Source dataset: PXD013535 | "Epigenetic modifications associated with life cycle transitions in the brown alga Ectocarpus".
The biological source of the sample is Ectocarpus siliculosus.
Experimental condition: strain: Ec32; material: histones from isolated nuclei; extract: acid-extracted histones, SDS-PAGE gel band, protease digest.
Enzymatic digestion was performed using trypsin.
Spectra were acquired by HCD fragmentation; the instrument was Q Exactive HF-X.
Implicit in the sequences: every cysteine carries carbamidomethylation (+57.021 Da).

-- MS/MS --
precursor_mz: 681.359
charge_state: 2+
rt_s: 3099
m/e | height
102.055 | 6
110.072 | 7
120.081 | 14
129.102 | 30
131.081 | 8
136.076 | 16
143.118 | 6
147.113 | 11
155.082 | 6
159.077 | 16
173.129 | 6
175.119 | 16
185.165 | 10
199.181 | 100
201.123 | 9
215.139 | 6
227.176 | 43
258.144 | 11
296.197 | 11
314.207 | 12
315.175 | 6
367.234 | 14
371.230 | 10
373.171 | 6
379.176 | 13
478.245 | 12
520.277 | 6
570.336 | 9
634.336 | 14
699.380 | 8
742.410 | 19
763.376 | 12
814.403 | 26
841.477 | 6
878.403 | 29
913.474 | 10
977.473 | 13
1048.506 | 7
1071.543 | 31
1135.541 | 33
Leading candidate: LISAVDEGVVGM[Oxidation]R
Confidence in the match: 99%
Next best: none found
Mods: oxidation on M12
Calculated monoisotopic mass: 1360.7021 Da
Cleavages seen: 9 of 12
Protein: peptidylprolyl isomerase (Esi_0058_0100, D7G4V1)
Protein positions: 210-222
Precursor neutral mass: 1360.703 Da
Order taken from the database: G8-V9, G11-M12
Peak identities: 175.119 [y1]; 379.176 [y3]; 478.245 [y4]; 634.336 [y6]; 763.376 [y7]; 878.403 [y8]; 977.473 [y9]; 1048.506 [y10]; 1135.541 [y11]; 227.176 [b2]; 314.207 [b3]; 315.175 [y3-CH4SO]; 570.336 [y6-CH4SO]; 699.380 [y7-CH4SO]; 814.403 [y8-CH4SO]; 913.474 [y9-CH4SO]; 1071.543 [y11-CH4SO]; 296.197 [b3-H2O]; 367.234 [b4-H2O]; 199.181 [a2]; 131.081 [internal-SA-CO]; 159.077 [internal-SA]; 173.129 [internal-IS-CO]; 201.123 [internal-IS]; 258.144 [internal-SAV]; 371.230 [internal-ISAV]; 373.171 [internal-SAVD]; 102.055 [imm E]